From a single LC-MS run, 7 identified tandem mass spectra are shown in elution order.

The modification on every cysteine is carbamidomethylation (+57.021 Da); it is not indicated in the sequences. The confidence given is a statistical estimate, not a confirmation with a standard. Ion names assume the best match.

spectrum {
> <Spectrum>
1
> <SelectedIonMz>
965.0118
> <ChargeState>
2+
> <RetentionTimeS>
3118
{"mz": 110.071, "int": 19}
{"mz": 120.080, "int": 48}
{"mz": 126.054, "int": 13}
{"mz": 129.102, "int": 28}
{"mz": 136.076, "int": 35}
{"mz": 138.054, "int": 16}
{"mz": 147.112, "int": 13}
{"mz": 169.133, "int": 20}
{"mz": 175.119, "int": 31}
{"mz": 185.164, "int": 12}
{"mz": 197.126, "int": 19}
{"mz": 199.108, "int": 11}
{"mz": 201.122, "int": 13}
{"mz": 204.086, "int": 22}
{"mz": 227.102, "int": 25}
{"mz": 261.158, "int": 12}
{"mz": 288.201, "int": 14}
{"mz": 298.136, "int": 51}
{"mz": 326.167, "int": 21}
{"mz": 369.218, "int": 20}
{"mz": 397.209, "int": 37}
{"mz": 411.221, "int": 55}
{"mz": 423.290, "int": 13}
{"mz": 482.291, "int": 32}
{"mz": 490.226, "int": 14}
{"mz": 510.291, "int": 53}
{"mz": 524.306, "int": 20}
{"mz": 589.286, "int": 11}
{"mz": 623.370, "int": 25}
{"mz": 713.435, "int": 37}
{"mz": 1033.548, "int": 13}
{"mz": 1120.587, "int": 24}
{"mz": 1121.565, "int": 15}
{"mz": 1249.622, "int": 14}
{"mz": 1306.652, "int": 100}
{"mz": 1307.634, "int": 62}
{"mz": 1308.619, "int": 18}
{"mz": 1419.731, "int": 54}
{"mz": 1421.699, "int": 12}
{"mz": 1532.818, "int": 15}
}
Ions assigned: 175.119 [y1 +R], 288.201 [y2 +L], 1033.548 [y9], 1120.587 [y10 +S], 1249.622 [y11 +E], 1306.652 [y12 +G], 1419.731 [y13 +I], 1532.818 [y14 +L], 197.126 [b2 +VP], 326.167 [b3 +E], 397.209 [b4 +A], 510.291 [b5 +L], 623.370 [b6 +I], 169.133 [a2], 199.108 [int PE-28], 201.122 [int VT], 227.102 [int PE], 298.136 [int PEA], 411.221 [int PEAL], 524.306 [int PEALI]
Sequence: VPEALIGESTDIVTSELR
Conf.: 99%
Close rivals: nothing close

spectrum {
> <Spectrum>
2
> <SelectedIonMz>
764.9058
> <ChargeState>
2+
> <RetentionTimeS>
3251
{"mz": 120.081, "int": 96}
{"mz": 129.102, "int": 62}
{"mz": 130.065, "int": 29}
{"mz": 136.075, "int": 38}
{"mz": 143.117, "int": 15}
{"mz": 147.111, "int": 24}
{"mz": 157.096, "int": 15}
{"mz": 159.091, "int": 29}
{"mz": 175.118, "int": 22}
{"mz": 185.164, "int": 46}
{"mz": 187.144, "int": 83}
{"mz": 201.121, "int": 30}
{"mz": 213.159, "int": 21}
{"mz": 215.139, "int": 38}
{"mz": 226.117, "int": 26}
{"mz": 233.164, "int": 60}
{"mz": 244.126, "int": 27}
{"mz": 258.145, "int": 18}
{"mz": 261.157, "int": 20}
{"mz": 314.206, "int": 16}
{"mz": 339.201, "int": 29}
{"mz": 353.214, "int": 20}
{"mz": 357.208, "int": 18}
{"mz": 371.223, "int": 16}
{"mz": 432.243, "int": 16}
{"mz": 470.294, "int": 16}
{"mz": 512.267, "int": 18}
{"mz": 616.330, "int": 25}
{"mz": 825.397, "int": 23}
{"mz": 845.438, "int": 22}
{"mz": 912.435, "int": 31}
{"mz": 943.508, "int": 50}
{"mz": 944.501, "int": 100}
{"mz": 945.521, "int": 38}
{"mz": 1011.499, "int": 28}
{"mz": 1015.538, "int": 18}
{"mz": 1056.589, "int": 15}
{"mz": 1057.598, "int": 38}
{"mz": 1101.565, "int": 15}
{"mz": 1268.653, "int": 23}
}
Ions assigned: 147.111 [y1 +K], 825.397 [y7], 912.435 [y8 +S], 1011.499 [y9 +V], 1268.653 [y12 +SAV], 261.157 [b2 +FI], 129.102 [y1-18], 258.145 [y2-18], 233.164 [a2], 371.223 [int ISAV], 120.081 [immonium F]
Sequence: FISAVVSPFASFEK
Conf.: 90%
Close rivals: nothing close
Apparently also in the isolation window: GVSLLLPTDVVVADK/2 at m/z 763.44, with 157.096 [b2], 244.126 [b3], 357.208 [b4], 432.243 [y4], 470.294 [b5], 1056.589 [y10]

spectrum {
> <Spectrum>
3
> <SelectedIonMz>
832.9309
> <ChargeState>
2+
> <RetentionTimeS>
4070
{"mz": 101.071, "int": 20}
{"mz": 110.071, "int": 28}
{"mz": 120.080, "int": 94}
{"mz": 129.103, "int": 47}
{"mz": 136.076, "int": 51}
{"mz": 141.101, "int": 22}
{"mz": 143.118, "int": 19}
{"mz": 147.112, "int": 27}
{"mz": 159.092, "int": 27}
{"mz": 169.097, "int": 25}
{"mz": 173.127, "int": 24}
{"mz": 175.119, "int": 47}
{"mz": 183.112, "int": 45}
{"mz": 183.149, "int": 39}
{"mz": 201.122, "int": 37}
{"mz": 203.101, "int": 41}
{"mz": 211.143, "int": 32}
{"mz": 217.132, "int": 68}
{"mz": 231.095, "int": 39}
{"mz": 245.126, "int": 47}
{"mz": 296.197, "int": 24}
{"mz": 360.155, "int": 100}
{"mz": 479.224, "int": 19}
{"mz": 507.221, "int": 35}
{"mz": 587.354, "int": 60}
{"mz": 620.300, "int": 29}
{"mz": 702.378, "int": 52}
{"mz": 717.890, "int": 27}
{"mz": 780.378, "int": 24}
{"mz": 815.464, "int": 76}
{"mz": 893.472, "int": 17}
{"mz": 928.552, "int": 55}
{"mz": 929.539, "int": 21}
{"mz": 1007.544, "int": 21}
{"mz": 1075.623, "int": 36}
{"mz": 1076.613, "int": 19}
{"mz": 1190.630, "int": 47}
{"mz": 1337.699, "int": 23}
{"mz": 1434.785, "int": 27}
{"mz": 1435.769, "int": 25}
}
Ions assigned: 175.119 [y1 +R], 587.354 [y5], 702.378 [y6 +D], 815.464 [y7 +I], 928.552 [y8 +L], 1075.623 [y9 +F], 1190.630 [y10 +D], 1337.699 [y11 +F], 1434.785 [y12 +P], 717.890 [y12^2], 231.095 [b2 +TE], 203.101 [a2], 360.155 [int PFD], 120.080 [immonium F]
Sequence: TEPFDFLIDGELIR
Conf.: 99%
Close rivals: nothing close

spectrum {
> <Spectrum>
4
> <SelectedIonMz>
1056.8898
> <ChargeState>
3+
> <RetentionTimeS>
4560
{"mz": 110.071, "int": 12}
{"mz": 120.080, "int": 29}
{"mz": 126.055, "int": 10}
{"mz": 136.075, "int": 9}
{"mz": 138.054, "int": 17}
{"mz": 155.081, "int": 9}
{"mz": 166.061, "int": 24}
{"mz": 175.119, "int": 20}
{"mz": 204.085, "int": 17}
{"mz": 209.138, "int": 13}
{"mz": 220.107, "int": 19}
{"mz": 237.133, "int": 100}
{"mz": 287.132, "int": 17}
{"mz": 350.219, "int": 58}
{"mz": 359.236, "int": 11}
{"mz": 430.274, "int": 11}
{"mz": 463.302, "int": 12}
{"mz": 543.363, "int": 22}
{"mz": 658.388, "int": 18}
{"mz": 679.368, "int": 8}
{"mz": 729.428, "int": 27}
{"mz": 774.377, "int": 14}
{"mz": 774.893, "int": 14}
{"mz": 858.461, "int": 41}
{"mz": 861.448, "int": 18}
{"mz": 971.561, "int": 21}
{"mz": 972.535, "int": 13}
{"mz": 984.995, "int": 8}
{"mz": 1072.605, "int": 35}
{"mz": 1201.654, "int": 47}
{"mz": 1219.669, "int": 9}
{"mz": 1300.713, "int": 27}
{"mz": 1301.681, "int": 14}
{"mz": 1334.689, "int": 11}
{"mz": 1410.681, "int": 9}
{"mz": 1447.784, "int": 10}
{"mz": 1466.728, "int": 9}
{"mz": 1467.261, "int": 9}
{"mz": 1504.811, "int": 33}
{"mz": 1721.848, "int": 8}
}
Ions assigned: 175.119 [y1 +R], 359.236 [y3 +AL], 430.274 [y4 +A], 543.363 [y5 +L], 658.388 [y6 +D], 729.428 [y7 +A], 858.461 [y8 +E], 971.561 [y9 +L], 1072.605 [y10 +T], 1201.654 [y11 +E], 1300.713 [y12 +V], 1447.784 [y13 +F], 1504.811 [y14 +G], 237.133 [b2 +VH], 350.219 [b3 +I], 463.302 [b4 +L], 679.368 [b6 +TD], 1219.669 [b11], 1334.689 [b12 +D], 1721.848 [b17], 861.448 [b17^2], 774.893 [b15-17^2], 209.138 [a2], 110.071 [immonium H], 120.080 [immonium F]
Sequence: VHILTDGRDVLDGSSVGFVETLEADLAALR
Conf.: 99%
Close rivals: nothing close

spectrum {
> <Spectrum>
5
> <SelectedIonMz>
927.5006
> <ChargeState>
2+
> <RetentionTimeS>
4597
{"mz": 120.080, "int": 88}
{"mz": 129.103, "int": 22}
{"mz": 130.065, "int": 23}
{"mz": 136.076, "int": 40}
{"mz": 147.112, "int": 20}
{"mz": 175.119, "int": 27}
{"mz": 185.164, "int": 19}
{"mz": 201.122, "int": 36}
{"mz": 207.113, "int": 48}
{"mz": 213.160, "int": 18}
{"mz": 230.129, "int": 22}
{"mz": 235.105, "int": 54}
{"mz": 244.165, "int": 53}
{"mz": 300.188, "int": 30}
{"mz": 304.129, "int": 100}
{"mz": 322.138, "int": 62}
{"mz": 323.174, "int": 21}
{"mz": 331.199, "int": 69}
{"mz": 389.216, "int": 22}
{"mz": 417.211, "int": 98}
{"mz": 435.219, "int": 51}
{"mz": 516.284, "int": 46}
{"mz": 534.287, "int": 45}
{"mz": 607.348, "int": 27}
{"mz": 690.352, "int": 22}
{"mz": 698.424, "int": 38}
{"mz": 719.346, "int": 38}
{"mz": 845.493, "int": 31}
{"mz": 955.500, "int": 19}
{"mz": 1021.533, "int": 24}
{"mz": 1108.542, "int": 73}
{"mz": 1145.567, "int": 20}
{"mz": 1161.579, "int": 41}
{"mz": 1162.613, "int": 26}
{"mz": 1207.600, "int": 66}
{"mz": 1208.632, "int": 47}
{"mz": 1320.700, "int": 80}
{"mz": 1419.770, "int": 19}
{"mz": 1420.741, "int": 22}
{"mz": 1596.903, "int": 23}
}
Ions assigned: 147.112 [y1 +K], 244.165 [y2 +P], 331.199 [y3 +S], 607.348 [y5 +YL], 1021.533 [y9], 1108.542 [y10 +S], 1207.600 [y11 +V], 1320.700 [y12 +I], 1419.770 [y13 +V], 235.105 [b2 +SF], 322.138 [b3 +S], 435.219 [b4 +L], 534.287 [b5 +V], 129.103 [y1-18], 304.129 [b3-18], 417.211 [b4-18], 516.284 [b5-18], 207.113 [a2], 185.164 [int LV-28], 201.122 [int SL], 213.160 [int LV], 300.188 [int SLV], 120.080 [immonium F], 136.076 [immonium Y]
Sequence: SFSLVIVSDALDYLSPK
Conf.: 99%
Close rivals: nothing close

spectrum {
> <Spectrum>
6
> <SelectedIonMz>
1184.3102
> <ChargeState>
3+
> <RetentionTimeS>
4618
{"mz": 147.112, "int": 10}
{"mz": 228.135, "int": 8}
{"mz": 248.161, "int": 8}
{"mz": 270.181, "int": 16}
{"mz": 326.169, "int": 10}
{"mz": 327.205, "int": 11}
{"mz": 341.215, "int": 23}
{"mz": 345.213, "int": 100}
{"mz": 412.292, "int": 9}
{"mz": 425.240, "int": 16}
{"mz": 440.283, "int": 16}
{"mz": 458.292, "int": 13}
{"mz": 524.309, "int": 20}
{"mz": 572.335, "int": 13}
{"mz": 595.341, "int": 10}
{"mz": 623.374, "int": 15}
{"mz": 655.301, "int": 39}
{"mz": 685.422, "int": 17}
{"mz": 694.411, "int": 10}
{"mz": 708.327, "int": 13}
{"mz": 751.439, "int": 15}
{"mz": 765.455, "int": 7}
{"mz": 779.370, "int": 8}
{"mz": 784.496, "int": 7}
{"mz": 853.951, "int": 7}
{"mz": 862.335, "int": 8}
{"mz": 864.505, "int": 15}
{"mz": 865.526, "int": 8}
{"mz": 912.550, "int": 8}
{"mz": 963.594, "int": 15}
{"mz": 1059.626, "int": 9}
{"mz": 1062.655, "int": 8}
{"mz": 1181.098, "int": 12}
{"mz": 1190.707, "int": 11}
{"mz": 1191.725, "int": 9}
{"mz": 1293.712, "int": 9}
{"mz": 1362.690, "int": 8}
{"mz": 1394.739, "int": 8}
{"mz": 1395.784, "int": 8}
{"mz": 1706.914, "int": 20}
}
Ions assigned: 147.112 [y1 +K], 248.161 [y2 +T], 345.213 [y3 +P], 458.292 [y4 +I], 572.335 [y5 +N], 685.422 [y6 +L], 784.496 [y7 +V], 912.550 [y8 +Q], 1059.626 [y9 +F], 1293.712 [y11 +SF], 1706.914 [y15], 853.951 [y15^2], 1181.098 [y22^2], 270.181 [b3 +VGL], 440.283 [b5 +VA], 765.455 [b8 +PID], 864.505 [b9 +V], 963.594 [b10 +V], 1062.655 [b11 +V], 1190.707 [b12 +Q], 327.205 [y3-18], 595.341 [y10-17^2], 412.292 [a5], 228.135 [int VQ], 326.169 [int PID], 341.215 [int QVL], 425.240 [int PIDV], 524.309 [int PIDVV], 623.374 [int PIDVVV]
Sequence: VGLVAPIDVVVQPGNTGLDPSQTSFFQVLNIPTK
Conf.: 98%
Close rivals: nothing close

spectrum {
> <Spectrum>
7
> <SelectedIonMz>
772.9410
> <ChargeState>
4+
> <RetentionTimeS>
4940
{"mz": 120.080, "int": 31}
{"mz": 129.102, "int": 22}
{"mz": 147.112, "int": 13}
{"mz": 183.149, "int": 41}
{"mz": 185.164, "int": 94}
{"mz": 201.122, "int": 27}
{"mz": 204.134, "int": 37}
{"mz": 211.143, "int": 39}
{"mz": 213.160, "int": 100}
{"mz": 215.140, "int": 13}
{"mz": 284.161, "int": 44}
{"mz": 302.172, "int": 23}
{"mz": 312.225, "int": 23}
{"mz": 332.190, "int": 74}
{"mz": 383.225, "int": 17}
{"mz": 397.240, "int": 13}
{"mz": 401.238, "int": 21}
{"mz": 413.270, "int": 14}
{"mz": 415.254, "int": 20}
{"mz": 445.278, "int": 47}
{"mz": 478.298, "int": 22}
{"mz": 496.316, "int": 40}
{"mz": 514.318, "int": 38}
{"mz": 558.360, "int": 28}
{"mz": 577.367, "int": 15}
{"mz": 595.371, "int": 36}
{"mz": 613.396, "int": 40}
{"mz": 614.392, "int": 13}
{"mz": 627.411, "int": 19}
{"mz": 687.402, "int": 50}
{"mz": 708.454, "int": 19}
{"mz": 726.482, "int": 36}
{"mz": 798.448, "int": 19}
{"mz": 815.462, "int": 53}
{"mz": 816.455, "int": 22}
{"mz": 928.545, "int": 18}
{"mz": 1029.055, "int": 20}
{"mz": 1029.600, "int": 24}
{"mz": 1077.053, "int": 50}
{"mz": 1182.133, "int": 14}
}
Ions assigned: 147.112 [y1 +K], 204.134 [y2 +G], 332.190 [y4 +GA], 445.278 [y5 +I], 558.360 [y6 +I], 687.402 [y7 +E], 815.462 [y8 +Q], 928.545 [y9 +L], 1029.600 [y10 +T], 1077.053 [y20^2], 1182.133 [y22^2 +PL], 213.160 [b2 +VL], 312.225 [b3 +V], 413.270 [b4 +T], 514.318 [b5 +T], 613.396 [b6 +V], 726.482 [b7 +I], 129.102 [y1-18], 798.448 [y8-17], 496.316 [b5-18], 595.371 [b6-18], 708.454 [b7-18], 185.164 [a2], 183.149 [int IP-28], 201.122 [int VT], 211.143 [int IP], 215.140 [int LT], 284.161 [int VTT-18], 302.172 [int VTT], 401.238 [int VTTV], 415.254 [int LVTT]
Sequence: VLVTTVIPLPPAEEKELTETLQEIIGAGK
Conf.: 99%
Close rivals: nothing close

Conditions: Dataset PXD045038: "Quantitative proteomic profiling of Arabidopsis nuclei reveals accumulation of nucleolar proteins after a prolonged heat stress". The specimen is from Arabidopsis thaliana. Experimental condition: strain: Col-0; material: seedling nuclei; time: 15-day-old seedlings; medium: MS medium with 1% sucrose; extract: nuclear protein extract. Digest: trypsin. Spectra from Q Exactive Plus.